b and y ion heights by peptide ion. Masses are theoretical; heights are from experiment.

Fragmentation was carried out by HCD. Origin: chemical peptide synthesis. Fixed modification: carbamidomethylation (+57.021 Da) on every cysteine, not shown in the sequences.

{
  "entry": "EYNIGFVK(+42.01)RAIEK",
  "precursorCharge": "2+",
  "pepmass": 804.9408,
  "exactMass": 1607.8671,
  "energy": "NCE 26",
  "ions": {"147.113": [170, "y1"], "276.155": [280, "y2"], "293.113": [150, "b2"], "389.239": [70, "y3"], "407.156": [550, "b3"], "460.277": [50, "y4"], "516.814": [10, "y8(2+)"], "520.240": [110, "b4"], "545.324": [120, "y9(2+)"], "575.306": [30, "b9(2+)"], "577.262": [40, "b5"], "601.866": [170, "y10(2+)"], "610.825": [110, "b10(2+)"], "616.378": [120, "y5"], "658.888": [430, "y11(2+)"], "667.367": [20, "b11(2+)"], "724.330": [40, "b6"], "731.888": [60, "b12(2+)"], "740.420": [270, "y12(2+)"], "786.483": [190, "y6"], "823.398": [20, "b7"], "885.552": [190, "y7"], "993.504": [20, "b8"], "1032.620": [180, "y8"], "1089.641": [1000, "y9"], "1149.605": [40, "b9"], "1202.726": [170, "y10"], "1220.642": [100, "b10"], "1316.769": [110, "y11"], "1333.726": [320, "b11"], "1462.769": [210, "b12"]}
}

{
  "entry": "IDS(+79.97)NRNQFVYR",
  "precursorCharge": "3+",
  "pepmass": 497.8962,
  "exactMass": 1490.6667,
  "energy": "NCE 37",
  "ions": {"175.119": [1000, "y1"], "229.118": [130, "b2"], "338.182": [530, "y2"], "437.251": [510, "y3"], "548.786": [360, "y8(2+)"], "584.319": [520, "y4"], "712.378": [240, "y5"], "826.421": [420, "y6"]}
}

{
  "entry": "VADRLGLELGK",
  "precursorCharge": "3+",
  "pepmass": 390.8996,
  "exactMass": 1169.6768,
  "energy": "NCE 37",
  "ions": {"147.113": [400, "y1"], "171.113": [130, "b2"], "204.134": [1000, "y2"], "317.218": [260, "y3"], "442.241": [70, "b4"], "443.279": [40, "y8(2+)"], "446.261": [40, "y4"], "500.793": [30, "y9(2+)"], "536.311": [80, "y10(2+)"], "555.325": [80, "b5"], "612.346": [50, "b6"], "616.366": [30, "y6"], "725.430": [10, "b7"], "854.473": [30, "b8"]}
}

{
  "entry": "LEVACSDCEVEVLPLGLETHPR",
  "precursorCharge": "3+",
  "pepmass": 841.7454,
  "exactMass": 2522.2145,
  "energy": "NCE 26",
  "ions": {"175.119": [10, "y1"], "243.134": [490, "b2"], "272.172": [110, "y2"], "342.202": [220, "b3"], "405.217": [30, "y7(2+)"], "409.231": [30, "y3"], "413.239": [80, "b4"], "461.759": [10, "y8(2+)"], "510.278": [490, "y4"], "566.827": [110, "y10(2+)"], "573.270": [70, "b5"], "639.321": [80, "y5"], "660.302": [20, "b6"], "680.883": [20, "y12(2+)"], "752.405": [50, "y6"], "775.329": [30, "b7"], "809.426": [150, "y7"], "874.954": [60, "y15(2+)"], "922.510": [50, "y8"], "932.467": [80, "y16(2+)"], "975.983": [210, "y17(2+)"], "1019.563": [1000, "y9"], "1055.998": [250, "y18(2+)"], "1064.402": [70, "b9"], "1091.517": [360, "y19(2+)"], "1132.647": [140, "y10"], "1141.051": [200, "y20(2+)"], "1163.471": [70, "b10"], "1205.573": [20, "y21(2+)"], "1231.716": [30, "y11"], "1292.513": [170, "b11"], "1360.758": [60, "y12"], "1391.582": [80, "b12"], "1459.827": [20, "y13"], "1504.666": [30, "b13"]}
}

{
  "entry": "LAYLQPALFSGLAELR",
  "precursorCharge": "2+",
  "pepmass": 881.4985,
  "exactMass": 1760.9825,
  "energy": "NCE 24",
  "ions": {"175.119": [10, "y1"], "185.128": [40, "b2"], "288.203": [30, "y2"], "348.192": [470, "b3"], "417.246": [20, "y3"], "461.276": [250, "b4"], "488.283": [30, "y4"], "587.335": [90, "y11(2+)"], "589.334": [340, "b5"], "651.364": [60, "y12(2+)"], "658.388": [40, "y6"], "686.387": [20, "b6"], "707.906": [10, "y13(2+)"], "745.420": [80, "y7"], "757.424": [20, "b7"], "789.438": [30, "y14(2+)"], "870.508": [30, "b8"], "892.489": [110, "y8"], "1005.573": [40, "y9"], "1017.577": [10, "b9"], "1076.610": [30, "y10"], "1173.663": [1000, "y11"], "1301.721": [140, "y12"], "1414.805": [30, "y13"]}
}

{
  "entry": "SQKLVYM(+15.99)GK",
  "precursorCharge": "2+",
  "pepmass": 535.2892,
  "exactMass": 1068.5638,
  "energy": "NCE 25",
  "ions": {"147.113": [160, "y1"], "204.134": [130, "y2"], "216.098": [880, "b2"], "344.193": [160, "b3"], "351.170": [90, "y3"], "427.744": [600, "y7(2+)"], "457.277": [370, "b4"], "491.773": [80, "y8(2+)"], "514.233": [530, "y4"], "556.345": [270, "b5"], "613.301": [680, "y5"], "719.409": [50, "b6"], "726.385": [1000, "y6"], "854.480": [800, "y7"], "866.444": [40, "b7"], "923.466": [20, "b8"]}
}

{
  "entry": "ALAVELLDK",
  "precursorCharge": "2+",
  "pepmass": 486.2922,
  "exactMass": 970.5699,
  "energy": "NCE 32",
  "ions": {"147.113": [70, "y1"], "185.128": [1000, "b2"], "256.166": [260, "b3"], "262.140": [280, "y2"], "355.234": [10, "b4"], "358.713": [20, "y6(2+)"], "375.224": [280, "y3"], "488.308": [230, "y4"], "617.350": [310, "y5"], "716.419": [330, "y6"], "787.456": [920, "y7"], "900.540": [30, "y8"]}
}

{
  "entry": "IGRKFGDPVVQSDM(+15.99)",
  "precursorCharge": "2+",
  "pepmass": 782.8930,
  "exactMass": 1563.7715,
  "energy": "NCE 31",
  "ions": {"166.053": [260, "y1"], "281.080": [220, "y2"], "327.214": [30, "b3"], "368.112": [310, "y3"], "455.309": [20, "b4"], "485.777": [100, "b9(2+)"], "496.171": [220, "y4"], "535.311": [140, "b10(2+)"], "595.239": [130, "y5"], "599.341": [160, "b11(2+)"], "602.377": [60, "b5"], "642.857": [70, "b12(2+)"], "659.399": [30, "b6"], "700.370": [250, "b13(2+)"], "774.426": [1000, "b7"], "791.360": [270, "y7"], "970.547": [240, "b9"], "1069.615": [440, "b10"], "1197.674": [190, "b11"], "1284.706": [30, "b12"]}
}

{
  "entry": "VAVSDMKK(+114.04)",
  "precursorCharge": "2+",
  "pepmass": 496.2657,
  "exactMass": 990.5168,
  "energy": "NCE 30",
  "ions": {"171.113": [710, "b2"], "270.181": [70, "b3"], "389.251": [110, "y2"], "411.213": [140, "y6(2+)"], "446.731": [20, "y7(2+)"], "520.291": [150, "y3"], "635.318": [210, "y4"], "722.350": [1000, "y5"], "821.419": [780, "y6"], "892.456": [370, "y7"]}
}

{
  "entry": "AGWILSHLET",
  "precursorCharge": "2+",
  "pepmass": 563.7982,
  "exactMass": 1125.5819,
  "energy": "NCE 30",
  "ions": {"120.066": [320, "y1"], "129.066": [60, "b2"], "249.108": [20, "y2"], "315.145": [1000, "b3"], "383.206": [60, "b7(2+)"], "428.229": [200, "b4"], "499.251": [200, "y4"], "499.769": [40, "y8(2+)"], "541.313": [40, "b5"], "586.283": [300, "y5"], "699.367": [690, "y6"], "765.404": [90, "b7"], "812.451": [520, "y7"], "878.488": [120, "b8"], "998.531": [60, "y8"], "1007.531": [140, "b9"], "1055.552": [50, "y9"]}
}

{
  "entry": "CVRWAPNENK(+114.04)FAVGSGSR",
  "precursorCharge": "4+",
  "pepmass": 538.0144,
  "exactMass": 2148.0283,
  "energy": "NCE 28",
  "ions": {"175.119": [40, "y1"], "203.606": [30, "y4(2+)"], "232.117": [50, "y5(2+)"], "260.106": [20, "b2"], "281.651": [20, "y6(2+)"], "319.172": [110, "y3"], "337.166": [80, "b5(2+)"], "385.692": [50, "b6(2+)"], "406.204": [150, "y4"], "416.207": [40, "b3"], "442.713": [20, "b7(2+)"], "463.226": [1000, "y5"], "507.235": [60, "b8(2+)"], "511.773": [20, "y9(2+)"], "562.294": [320, "y6"], "568.794": [20, "y10(2+)"], "602.287": [50, "b4"], "633.331": [220, "y7"], "673.324": [590, "b5"], "690.337": [40, "y12(2+)"], "738.863": [120, "y13(2+)"], "758.859": [40, "b11(2+)"], "770.377": [30, "b6"], "780.400": [100, "y8"], "794.378": [130, "b12(2+)"], "843.912": [30, "b13(2+)"], "884.420": [60, "b7"], "1013.462": [40, "b8"], "1127.505": [60, "b9"]}
}

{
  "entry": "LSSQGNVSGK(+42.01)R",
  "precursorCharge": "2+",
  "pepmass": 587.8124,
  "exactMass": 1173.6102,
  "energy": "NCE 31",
  "ions": {"175.119": [70, "y1"], "201.123": [160, "b2"], "345.224": [20, "y2"], "402.246": [210, "y3"], "416.214": [30, "b4"], "444.238": [70, "y8(2+)"], "487.754": [90, "y9(2+)"], "489.278": [790, "y4"], "531.270": [50, "y10(2+)"], "588.346": [320, "y5"], "686.347": [20, "b7"], "702.389": [280, "y6"], "759.411": [1000, "y7"], "887.469": [190, "y8"], "974.501": [300, "y9"], "1061.533": [200, "y10"]}
}